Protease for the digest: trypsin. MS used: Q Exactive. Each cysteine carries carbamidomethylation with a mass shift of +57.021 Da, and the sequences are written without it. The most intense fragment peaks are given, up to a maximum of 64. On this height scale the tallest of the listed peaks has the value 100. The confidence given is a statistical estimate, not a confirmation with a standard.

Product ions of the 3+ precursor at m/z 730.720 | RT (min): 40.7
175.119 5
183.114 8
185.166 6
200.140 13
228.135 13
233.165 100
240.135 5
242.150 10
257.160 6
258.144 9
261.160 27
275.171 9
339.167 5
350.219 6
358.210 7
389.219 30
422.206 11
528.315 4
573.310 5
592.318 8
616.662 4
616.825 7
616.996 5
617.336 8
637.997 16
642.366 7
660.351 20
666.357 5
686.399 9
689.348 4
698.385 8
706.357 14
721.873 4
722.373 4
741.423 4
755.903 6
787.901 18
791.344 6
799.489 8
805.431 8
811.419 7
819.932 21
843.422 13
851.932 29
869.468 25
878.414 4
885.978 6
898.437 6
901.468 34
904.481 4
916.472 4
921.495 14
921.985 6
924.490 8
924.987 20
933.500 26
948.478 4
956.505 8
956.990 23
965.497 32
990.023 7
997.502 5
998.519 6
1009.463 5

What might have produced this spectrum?
1) FIQVQDQVGRDVVNGLM(ox)QK: 0.99

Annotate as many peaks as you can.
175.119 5 none
183.114 8 none
185.166 6 none
200.140 13 internal-QV-CO
228.135 13 internal-QV
233.165 100 a2
240.135 5 none
242.150 10 internal-IQ
257.160 6 y2-H2O
258.144 9 y2-NH3
261.160 27 b2
275.171 9 y2
339.167 5 none
350.219 6 none
358.210 7 y3-CH4SO
389.219 30 b3
422.206 11 y3
528.315 4 y5-CH4SO
573.310 5 none
592.318 8 y5
616.662 4 none
616.825 7 y11^2
616.996 5 none
617.336 8 none
637.997 16 none
642.366 7 none
660.351 20 none
666.357 5 y12^2
686.399 9 none
689.348 4 none
698.385 8 none
706.357 14 y6
721.873 4 y13-NH3^2
722.373 4 y13-NH3^2+i
741.423 4 y7-CH4SO
755.903 6 y14-CH4SO^2
787.901 18 y14^2
791.344 6 none
799.489 8 none
805.431 8 y7
811.419 7 none
819.932 21 y15-CH4SO^2
843.422 13 y15-NH3^2
851.932 29 y15^2
869.468 25 y16-CH4SO^2
878.414 4 none
885.978 6 none
898.437 6 none
901.468 34 y16^2
904.481 4 y8
916.472 4 none
921.495 14 none
921.985 6 none
924.490 8 none
924.987 20 none
933.500 26 y17-CH4SO^2
948.478 4 none
956.505 8 none
956.990 23 y17-NH3^2
965.497 32 y17^2
990.023 7 none
997.502 5 b9-H2O
998.519 6 none
1009.463 5 none

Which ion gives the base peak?
It is a2 at m/z 233.165: the first 2 residues (FI), charge 1+, minus CO.

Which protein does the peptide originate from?
DUF2059 domain-containing protein (VL15_26780, A0A0J5WEB7, Burkholderia cepacia), residues 157 to 175 (shared; other genes: 6).

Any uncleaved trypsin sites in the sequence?
1 in total, after R10.